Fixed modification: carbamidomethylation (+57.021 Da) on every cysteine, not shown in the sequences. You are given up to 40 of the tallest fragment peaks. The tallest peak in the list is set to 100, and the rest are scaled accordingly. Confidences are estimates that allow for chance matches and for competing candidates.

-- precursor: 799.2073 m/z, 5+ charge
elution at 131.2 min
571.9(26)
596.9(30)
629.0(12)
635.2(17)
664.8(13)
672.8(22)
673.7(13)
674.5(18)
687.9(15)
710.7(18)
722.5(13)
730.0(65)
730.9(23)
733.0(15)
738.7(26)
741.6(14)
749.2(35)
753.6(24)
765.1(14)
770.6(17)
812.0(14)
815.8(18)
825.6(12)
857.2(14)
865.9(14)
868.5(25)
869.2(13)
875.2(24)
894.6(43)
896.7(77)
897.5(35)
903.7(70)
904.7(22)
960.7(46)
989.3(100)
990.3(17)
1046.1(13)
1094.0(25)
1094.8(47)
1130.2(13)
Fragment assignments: 710.7 y14++; 730.0 y22+++; 738.7 b14++; 749.2 y23+++; 753.6 b23+++; 875.2 b17++; 896.7 y18++; 903.7 b18++; 960.7 y19++; 989.3 y20++; 1094.0 y22++
Rank 1: TPGHPEYGHTLGVEATTGPLGQGIAMGVGLAMAQAHLHSK
Match confidence: probable
Formula: C174H275N51O53S2
Theoretical neutral mass: 3990.9833 Da
Error: +4.2 ppm
Bonds covered: 8 of 39
Taxon: Mesomycoplasma hyopneumoniae
Measured neutral mass: 3991.000 Da
Residues the ladder does not order: T1-E14, A15-T17, P19-L20, I24-M26, G27-K40

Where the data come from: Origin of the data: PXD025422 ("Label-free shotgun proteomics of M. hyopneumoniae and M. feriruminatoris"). Organisms in this study: Mesomycoplasma hyopneumoniae 232 and Mycoplasma feriruminatoris. Conditions of this sample: strain: 232; material: cells; medium: Hayflick medium without glucose with 0.5% sodium pyruvate; time: 48 h growth. Protease used: trypsin. Recorded with CID fragmentation (instrument: LTQ Orbitrap Velos). Fragment masses are of low resolution, good to about 0.5 m/z.